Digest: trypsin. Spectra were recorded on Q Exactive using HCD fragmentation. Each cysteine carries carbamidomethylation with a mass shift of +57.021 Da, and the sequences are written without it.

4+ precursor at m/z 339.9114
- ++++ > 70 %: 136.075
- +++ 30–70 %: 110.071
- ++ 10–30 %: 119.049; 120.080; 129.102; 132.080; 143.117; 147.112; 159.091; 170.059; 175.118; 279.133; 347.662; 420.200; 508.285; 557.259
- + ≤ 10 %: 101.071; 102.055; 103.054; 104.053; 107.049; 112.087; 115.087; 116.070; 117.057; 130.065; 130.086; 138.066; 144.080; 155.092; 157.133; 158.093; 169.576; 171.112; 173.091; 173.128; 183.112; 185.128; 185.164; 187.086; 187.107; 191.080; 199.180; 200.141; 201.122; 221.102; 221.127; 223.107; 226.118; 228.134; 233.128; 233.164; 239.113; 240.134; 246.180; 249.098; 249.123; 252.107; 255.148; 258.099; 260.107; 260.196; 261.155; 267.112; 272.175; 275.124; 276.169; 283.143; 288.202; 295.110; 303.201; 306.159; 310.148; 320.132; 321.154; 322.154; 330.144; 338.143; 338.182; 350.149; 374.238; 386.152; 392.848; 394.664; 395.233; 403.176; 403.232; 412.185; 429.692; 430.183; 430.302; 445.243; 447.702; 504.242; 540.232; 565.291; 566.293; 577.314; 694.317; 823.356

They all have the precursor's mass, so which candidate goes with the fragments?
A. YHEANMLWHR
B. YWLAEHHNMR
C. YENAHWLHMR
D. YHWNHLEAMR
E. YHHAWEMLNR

B (YWLAEHHNMR).

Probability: 99%
Annotated peaks:
  136.075 imm. Y
  110.071 imm. H
  159.091 imm. W
  557.259 y4+
  347.662 y5++
  175.118 y1+
  420.200 y3+
  279.133 y4++
  447.702 y7++
  403.176 y3-NH3+
  104.053 imm. M
  102.055 imm. E
  694.317 y5+
  275.124 y6+++
  157.133 internal LA-CO
  306.159 y2+
  350.149 b2+
  322.154 a2+
  504.242 y8++
  158.093 y1-NH3+
  320.132 internal AEH-H2O
  185.128 internal LA
  252.107 internal HN
  412.185 y6++
  338.143 internal AEH
  112.087 imm. R-NH3
  540.232 y4-NH3+
  823.356 y6+